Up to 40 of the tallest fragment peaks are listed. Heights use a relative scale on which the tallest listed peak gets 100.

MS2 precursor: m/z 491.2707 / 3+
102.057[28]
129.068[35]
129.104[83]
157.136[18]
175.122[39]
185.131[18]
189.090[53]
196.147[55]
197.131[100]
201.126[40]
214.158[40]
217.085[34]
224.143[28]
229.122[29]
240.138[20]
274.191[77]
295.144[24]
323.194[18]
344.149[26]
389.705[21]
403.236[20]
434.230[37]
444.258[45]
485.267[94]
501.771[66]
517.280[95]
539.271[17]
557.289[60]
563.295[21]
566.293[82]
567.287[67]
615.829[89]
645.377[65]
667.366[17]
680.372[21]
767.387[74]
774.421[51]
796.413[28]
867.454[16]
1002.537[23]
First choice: QIVEDLEKNEVR 99%
Mods: none; Elemental formula: C62H106N18O23; Monoisotopic mass: 1470.7678 Da; Share of listed intensity explained: 62%; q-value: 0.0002; From protein: Polyribonucleotide nucleotidyltransferase (pnp, A0A7Z8CYB3); Precursor neutral mass: 1470.790 Da
Annotated peaks: {"y4+": 517.280, "precursor-H2O+++": 485.267, "y10++": 615.829, "y9++": 566.293, "y2+": 274.191, "b5-H2O+": 567.287, "y8++": 501.771, "y5+": 645.377, "y9-H2O++": 557.289, "y6+": 774.421, "y7++": 444.258, "a2+": 214.158, "int. VE-CO": 201.126, "y1+": 175.122, "int. VE": 229.122, "immonium E": 102.057, "b2-H2O+": 224.143, "int. VED": 344.149, "y8+": 1002.537, "b6-H2O+": 680.372, "y3+": 403.236, "y5++": 323.194}

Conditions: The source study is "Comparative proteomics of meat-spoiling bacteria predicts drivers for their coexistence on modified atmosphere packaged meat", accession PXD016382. Conditions of this sample: material: bacterial cells; medium: meat simulation medium; time: exponential growth phase. Protein cleavage by trypsin. Instrument: Q Exactive HF-X (fragmentation by HCD).